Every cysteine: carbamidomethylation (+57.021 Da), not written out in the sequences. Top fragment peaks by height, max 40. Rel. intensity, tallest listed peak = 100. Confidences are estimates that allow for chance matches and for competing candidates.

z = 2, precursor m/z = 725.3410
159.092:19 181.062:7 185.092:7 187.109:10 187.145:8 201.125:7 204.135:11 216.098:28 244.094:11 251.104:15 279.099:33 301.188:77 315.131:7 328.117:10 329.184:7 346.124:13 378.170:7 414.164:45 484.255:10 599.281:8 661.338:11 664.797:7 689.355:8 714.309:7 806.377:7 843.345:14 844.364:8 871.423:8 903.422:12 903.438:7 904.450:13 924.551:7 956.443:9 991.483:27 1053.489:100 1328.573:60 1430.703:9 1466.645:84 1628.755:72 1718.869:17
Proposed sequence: [Formyl]-STELSSQELSGGAR - 0.20; else S[Formyl]TELSSQELSGGAR - 0.10; else ST[Formyl]ELSSQELSGGAR - 0.05
Neutral mass: 1448.667 Da
Labelled peaks, taking the likeliest candidate:
  328.117 b3-H2O
  346.124 b3
  689.355 y7
  904.450 y9
  991.483 y10

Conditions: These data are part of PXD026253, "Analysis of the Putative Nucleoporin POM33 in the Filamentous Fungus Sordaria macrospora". Sample: Sordaria macrospora. The peptides result from digestion with trypsin. Mass spectrometer: Q Exactive HF. Fragment peaks have been charge-reduced to 1+ wherever their charge could be determined.